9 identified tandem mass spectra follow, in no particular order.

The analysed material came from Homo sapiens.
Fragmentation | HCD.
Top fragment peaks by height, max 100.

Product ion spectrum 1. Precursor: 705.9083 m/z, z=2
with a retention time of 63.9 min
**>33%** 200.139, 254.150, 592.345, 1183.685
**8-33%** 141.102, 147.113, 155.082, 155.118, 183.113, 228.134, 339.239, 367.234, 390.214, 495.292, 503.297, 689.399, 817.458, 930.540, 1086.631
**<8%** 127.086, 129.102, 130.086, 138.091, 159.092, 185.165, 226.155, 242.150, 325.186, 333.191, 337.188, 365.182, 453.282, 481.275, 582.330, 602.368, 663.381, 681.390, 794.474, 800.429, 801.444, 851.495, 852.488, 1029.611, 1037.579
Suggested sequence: NIPGVIQSVIGWK
Confidence: 99%
Explained peaks:
200.139: a2
592.345: y11 2+
1183.685: y11
254.150: internal PGV
155.082: internal PG
930.540: y8
228.134: b2
817.458: y7
390.214: y3
689.399: y6
367.234: internal IPGV
503.297: y4
147.113: y1
1086.631: y10
495.292: internal PGVIQ
800.429: y7-NH3
159.092: imm. W
130.086: y1-NH3
1029.611: y9
333.191: y2
129.102: y1-H2O
602.368: y5
481.275: b5
127.086: internal PG-CO
365.182: b4-NH3
325.186: b3
242.150: internal IQ
453.282: a5

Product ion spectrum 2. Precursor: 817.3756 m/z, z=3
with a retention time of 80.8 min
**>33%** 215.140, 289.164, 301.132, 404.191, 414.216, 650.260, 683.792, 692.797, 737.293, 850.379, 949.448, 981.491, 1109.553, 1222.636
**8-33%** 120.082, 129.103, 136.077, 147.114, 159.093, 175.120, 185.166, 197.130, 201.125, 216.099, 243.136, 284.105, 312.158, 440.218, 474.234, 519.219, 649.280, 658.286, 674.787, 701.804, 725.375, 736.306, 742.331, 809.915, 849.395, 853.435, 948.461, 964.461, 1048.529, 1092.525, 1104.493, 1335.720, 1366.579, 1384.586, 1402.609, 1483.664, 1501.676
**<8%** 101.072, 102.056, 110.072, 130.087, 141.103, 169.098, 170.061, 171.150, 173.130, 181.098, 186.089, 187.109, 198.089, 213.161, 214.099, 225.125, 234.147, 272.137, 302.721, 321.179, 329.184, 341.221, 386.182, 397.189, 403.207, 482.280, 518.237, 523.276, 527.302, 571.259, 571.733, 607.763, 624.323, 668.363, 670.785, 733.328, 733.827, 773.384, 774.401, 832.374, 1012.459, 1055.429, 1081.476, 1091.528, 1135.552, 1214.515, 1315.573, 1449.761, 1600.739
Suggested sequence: ELSQMQSHASDTSVVLSMDN[+0.9840]NR
Confidence: 98%
Explained peaks:
737.293: y6
289.164: y2
850.379: y7
949.448: y8
215.140: a2
404.191: y3
650.260: y5
692.797: b13-H2O 2+
175.120: y1
1384.586: b13-H2O
519.219: y4
649.280: b12-H2O 2+
742.331: b14-H2O 2+
243.136: b2
185.166: internal VL-CO
658.286: b12 2+
440.218: b4-H2O
1104.493: y20 2+
1483.664: b14-H2O
1501.676: b14
216.099: internal SQ
1402.609: b13
312.158: b3-H2O
701.804: b13 2+
201.125: internal LS
213.161: internal VL
187.109: internal SV
1600.739: b15
110.072: imm. H
607.763: b11 2+
101.072: imm. Q
1012.459: b9
225.125: b2-H2O
198.089: internal SQ-H2O
571.259: b5-H2O
386.182: y3-H2O
1214.515: b11
173.130: internal LS-CO
1315.573: b12
1135.552: y10
102.056: a1
272.137: y2-NH3
1081.476: b20 2+
169.098: internal SV-H2O
329.184: internal LSQ
832.374: y7-H2O

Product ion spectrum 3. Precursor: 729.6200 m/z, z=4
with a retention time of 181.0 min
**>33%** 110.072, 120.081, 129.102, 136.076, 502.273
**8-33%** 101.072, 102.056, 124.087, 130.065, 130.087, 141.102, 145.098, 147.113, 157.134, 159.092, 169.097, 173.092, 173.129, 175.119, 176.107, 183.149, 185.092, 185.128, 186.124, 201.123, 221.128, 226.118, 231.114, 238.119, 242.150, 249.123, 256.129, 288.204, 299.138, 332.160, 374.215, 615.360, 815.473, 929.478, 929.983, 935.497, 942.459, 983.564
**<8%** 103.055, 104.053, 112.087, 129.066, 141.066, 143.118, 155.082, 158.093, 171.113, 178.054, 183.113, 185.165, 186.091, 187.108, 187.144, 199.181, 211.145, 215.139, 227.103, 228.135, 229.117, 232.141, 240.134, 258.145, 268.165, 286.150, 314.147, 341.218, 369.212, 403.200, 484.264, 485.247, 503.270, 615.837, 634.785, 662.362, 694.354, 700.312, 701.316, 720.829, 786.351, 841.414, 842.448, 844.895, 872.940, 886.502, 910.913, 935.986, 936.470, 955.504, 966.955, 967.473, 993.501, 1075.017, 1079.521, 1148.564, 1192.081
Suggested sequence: FTTALSFYDGYRHEMLPASLIQAQR
Confidence: 90%
Explained peaks:
120.081: imm. F
136.076: imm. Y
502.273: y4
110.072: imm. H
175.119: y1
141.102: internal PA-CO
615.360: y5
983.564: y9
221.128: a2
201.123: internal LS
102.056: imm. E
332.160: b3-H2O
815.473: y7
374.215: y3
169.097: internal PA
256.129: internal PAS
173.092: internal TA
173.129: internal LS-CO
249.123: b2
101.072: imm. Q
935.497: y16 2+
157.134: internal AL-CO
145.098: internal TA-CO
231.114: b2-H2O
183.149: internal LP-CO
185.128: internal AL
242.150: internal IQ
238.119: internal PAS-H2O
886.502: y8
158.093: y1-NH3
183.113: internal LS-H2O
484.264: y4-H2O
485.247: y4-NH3
211.145: internal LP
104.053: imm. M
286.150: y2-NH3
966.955: b16 2+
112.087: imm. R-NH3
844.895: b14 2+
155.082: internal TA-H2O
369.212: internal LPAS
403.200: b4-H2O

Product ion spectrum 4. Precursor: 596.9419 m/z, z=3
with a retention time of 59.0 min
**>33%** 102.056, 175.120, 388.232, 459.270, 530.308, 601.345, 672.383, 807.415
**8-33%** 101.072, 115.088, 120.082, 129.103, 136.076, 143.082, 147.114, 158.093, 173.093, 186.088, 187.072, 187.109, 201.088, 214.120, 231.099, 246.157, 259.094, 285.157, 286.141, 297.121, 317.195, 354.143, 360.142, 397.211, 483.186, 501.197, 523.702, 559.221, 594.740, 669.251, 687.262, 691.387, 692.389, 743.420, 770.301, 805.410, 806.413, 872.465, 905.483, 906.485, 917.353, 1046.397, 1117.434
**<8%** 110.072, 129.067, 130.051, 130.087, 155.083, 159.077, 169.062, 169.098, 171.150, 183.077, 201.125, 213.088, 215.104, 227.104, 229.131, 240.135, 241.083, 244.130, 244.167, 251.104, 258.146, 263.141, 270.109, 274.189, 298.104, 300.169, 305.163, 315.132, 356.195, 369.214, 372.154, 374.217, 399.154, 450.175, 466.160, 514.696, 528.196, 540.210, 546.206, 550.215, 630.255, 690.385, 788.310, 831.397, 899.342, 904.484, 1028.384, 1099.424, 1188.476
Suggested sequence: EGQGEGETQ[+0.9840]EAAAAAAAAR
Confidence: 99%
Explained peaks:
530.308: y6
459.270: y5
601.345: y7
388.232: y4
672.383: y8
102.056: a1
175.120: y1
1046.397: b10
143.082: internal AA
743.420: y9
317.195: y3
115.088: internal AA-CO
297.121: b3-H2O
187.072: b2
1117.434: b11
917.353: b9
214.120: internal AAA
501.197: b5
872.465: y10
201.088: internal EA
483.186: b5-H2O
687.262: b7
259.094: internal Q[+0.9840]E
231.099: internal ET
101.072: imm. Q
354.143: b4-H2O
669.251: b7-H2O
173.093: internal EA-CO
158.093: y1-NH3
360.142: internal ETQ[+0.9840]
770.301: b8-H2O
246.157: y2
186.088: internal GQ
285.157: internal AAAA
899.342: b9-H2O
788.310: b8
315.132: b3
1188.476: b12
1028.384: b10-H2O
1099.424: b11-H2O
159.077: a2
229.131: y2-NH3
169.062: b2-H2O
241.083: internal Q[+0.9840]E-H2O
213.088: internal ET-H2O
183.077: internal EA-H2O
300.169: y3-NH3
372.154: b4
540.210: b6-H2O
298.104: b3-NH3

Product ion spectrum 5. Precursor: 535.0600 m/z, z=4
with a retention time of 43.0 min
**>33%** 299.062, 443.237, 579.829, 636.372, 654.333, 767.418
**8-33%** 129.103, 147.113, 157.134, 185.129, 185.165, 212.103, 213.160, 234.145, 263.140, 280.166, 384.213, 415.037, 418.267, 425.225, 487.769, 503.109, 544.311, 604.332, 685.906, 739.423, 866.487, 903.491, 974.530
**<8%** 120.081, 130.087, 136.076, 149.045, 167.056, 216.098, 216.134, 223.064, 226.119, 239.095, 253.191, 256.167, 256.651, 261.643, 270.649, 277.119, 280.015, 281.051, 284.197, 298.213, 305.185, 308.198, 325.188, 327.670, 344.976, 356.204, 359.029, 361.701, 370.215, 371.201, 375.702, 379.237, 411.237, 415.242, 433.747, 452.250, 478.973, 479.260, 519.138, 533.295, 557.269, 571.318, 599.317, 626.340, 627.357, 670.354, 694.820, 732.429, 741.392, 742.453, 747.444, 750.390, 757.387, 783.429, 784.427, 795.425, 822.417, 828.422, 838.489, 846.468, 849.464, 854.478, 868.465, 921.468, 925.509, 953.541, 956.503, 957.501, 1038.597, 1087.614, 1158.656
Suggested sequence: RQASPNIVIALAGNKADLASK
Confidence: 99%
Explained peaks:
654.333: b6
636.372: y13 2+
579.829: y12 2+
767.418: b7
443.237: b4
544.311: y11 2+
685.906: y14 2+
903.491: y9
974.530: y10
487.769: y10 2+
185.129: internal IA
739.423: a7
384.213: b7 2+
234.145: y2
185.165: internal IV-CO
866.487: b8
418.267: y4
157.134: internal IA-CO
212.103: internal PN
129.103: y1-H2O
213.160: internal IV
604.332: y6
147.113: y1
425.225: b4-H2O
284.197: internal VIA
626.340: a6
1158.656: y12
327.670: b6 2+
1087.614: y11
452.250: y9 2+
130.087: y1-NH3
298.213: internal IAL
356.204: b3
305.185: y3
742.453: y15 2+
433.747: b8 2+
750.390: b7-NH3
849.464: b8-NH3
732.429: y7
533.295: y5
846.468: y8
838.489: a8
415.242: a4
216.134: y2-H2O
256.167: internal ALA
571.318: y12-NH3 2+
375.702: b7-NH3 2+
957.501: y10-NH3
325.188: internal PNI
261.643: b5-H2O 2+
479.260: y10-NH3 2+
270.649: b5 2+

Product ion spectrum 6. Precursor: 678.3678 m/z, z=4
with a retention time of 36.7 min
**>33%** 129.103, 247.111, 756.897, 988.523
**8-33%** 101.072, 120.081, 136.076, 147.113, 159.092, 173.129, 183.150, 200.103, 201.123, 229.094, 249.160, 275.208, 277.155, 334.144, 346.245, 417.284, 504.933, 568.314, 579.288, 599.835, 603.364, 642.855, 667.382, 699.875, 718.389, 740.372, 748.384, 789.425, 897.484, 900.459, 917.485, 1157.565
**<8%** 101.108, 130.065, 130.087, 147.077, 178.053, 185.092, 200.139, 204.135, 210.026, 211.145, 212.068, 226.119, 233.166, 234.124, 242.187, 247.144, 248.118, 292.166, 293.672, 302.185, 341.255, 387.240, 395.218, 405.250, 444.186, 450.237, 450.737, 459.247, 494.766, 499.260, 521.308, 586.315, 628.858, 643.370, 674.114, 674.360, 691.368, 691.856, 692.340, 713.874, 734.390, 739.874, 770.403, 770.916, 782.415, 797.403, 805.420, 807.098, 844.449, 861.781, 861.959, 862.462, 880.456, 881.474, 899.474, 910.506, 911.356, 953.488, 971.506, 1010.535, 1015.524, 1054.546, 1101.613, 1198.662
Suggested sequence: KYLYVDKNFINNPLAQADWAAKK
Confidence: 99%
Explained peaks:
129.103: y1-H2O
756.897: b12 2+
988.523: y9
748.384: b12-NH3 2+
789.425: y7
917.485: y8
718.389: y6
136.076: imm. Y
699.875: b11 2+
120.081: imm. F
603.364: y5
599.835: y11 2+
159.092: imm. W
504.933: b12 3+
101.072: imm. Q
147.113: y1
417.284: y4
183.150: internal PL-CO
568.314: b4
642.855: b10 2+
249.160: internal YL-CO
900.459: y8-NH3
277.155: internal YL
229.094: internal NN
275.208: y2
667.382: b5
346.245: y3
897.484: b15 2+
200.103: internal AQ
130.087: y1-NH3
494.766: y9 2+
674.360: p-NH3 4+ isotope
862.462: b14 2+ isotope
1198.662: y11
713.874: y13 2+
691.368: b11-NH3 2+
674.114: p-NH3 4+
782.415: b6
586.315: b9 2+
450.737: y8-NH3 2+
405.250: b3
302.185: y5 2+
292.166: b2
200.139: internal AK
861.959: b14 2+
1101.613: y10
807.098: y21 3+
211.145: internal PL
450.237: y8-H2O 2+
805.420: b13 2+
910.506: b7
444.186: internal ADWA
101.108: a1
395.218: y7 2+
459.247: y8 2+
1054.546: b18 2+
899.474: y8-H2O
387.240: b3-H2O
293.672: y5-NH3 2+

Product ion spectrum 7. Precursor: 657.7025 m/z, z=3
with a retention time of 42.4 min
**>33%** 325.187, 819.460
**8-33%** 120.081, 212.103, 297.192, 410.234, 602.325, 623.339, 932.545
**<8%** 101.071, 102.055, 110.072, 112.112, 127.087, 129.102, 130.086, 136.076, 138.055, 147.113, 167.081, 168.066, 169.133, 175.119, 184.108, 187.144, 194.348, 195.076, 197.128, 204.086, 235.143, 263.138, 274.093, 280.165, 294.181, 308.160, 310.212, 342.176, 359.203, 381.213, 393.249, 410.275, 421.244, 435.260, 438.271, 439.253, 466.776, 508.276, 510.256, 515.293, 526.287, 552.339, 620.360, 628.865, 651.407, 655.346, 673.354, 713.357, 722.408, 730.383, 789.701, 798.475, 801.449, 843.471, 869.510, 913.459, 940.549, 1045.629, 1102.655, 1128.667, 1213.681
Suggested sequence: [+43.0058]-ALEDLRQGLLPVLESFK
Confidence: 99%
Explained peaks:
819.460: y7
932.545: y8
410.234: y7 2+
120.081: imm. F
623.339: y5
381.213: y3
439.253: internal PVLE
1045.629: y9
197.128: internal PV
722.408: y6
169.133: internal PV-CO
129.102: y1-H2O
510.256: y4
147.113: y1
1213.681: y11-NH3
101.071: imm. Q
466.776: y8 2+
526.287: internal PVLES
801.449: y7-H2O
310.212: internal LPV
130.086: y1-NH3
1102.655: y10
294.181: y2
673.354: internal PVLESF
102.055: imm. E

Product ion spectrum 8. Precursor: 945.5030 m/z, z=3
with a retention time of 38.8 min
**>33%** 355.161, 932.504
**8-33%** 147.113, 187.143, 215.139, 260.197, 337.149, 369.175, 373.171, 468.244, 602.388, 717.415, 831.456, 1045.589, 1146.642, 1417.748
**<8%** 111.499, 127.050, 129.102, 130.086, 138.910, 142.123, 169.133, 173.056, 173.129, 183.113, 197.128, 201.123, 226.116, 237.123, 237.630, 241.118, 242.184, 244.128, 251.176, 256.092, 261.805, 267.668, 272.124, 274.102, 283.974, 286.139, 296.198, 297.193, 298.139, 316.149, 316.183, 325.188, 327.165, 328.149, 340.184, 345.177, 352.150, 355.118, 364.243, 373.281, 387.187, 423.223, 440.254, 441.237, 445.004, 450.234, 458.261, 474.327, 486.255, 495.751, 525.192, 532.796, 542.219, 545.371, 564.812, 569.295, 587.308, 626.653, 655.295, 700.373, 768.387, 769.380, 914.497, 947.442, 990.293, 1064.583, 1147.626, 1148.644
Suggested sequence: KGMDKILLSSGRDASLMVTNDGATILK
Confidence: 90%
Explained peaks:
932.504: y9
831.456: y8
602.388: y6
187.143: y3 2+
717.415: y7
260.197: y2
147.113: y1
474.327: y4
373.281: y3
130.086: y1-NH3
129.102: y1-H2O
914.497: y9-H2O
274.102: internal DAS
387.187: internal DASL
345.177: internal LSSG
242.184: y2-H2O
545.371: y5
256.092: internal DAS-H2O

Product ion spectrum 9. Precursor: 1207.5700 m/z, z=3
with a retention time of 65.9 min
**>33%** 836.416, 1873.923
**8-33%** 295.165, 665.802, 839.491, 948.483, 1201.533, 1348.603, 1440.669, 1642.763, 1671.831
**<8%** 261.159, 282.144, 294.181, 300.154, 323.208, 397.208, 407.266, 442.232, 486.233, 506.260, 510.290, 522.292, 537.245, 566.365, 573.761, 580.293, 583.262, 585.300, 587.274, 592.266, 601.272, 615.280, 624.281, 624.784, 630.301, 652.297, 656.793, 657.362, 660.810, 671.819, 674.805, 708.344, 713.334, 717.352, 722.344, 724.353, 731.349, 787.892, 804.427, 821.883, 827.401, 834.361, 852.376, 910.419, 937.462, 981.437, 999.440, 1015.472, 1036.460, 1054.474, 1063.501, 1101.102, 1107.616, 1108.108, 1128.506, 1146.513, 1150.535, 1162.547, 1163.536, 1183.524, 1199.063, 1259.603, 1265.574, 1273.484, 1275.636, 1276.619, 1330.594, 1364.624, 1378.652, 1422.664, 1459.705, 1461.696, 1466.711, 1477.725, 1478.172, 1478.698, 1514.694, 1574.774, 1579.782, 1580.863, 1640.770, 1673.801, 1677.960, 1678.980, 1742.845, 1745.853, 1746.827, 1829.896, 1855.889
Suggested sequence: AVEWESNGQPENNYKTTPPVLDSDGSFFLYSK as its M+1 isotope
Confidence: 85%
Explained peaks:
836.416: y15 2+
1873.923: y17
1671.831: y15
948.483: y8
1150.535: y10
1378.652: y12
1265.574: y11
1574.774: y14
397.208: y3
522.292: internal PPVLD
294.181: internal PPV
261.159: internal FL
615.280: b5
1855.889: y17-H2O
1477.725: y13
486.233: b4
407.266: internal PPVL
827.401: y15-H2O 2+
300.154: b3
787.892: y14 2+
937.462: y17 2+
657.362: y5
624.784: y11-NH3 2+
804.427: y6
624.281: y11-H2O 2+
282.144: b3-H2O
510.290: y4
1063.501: y9
1459.705: y26 2+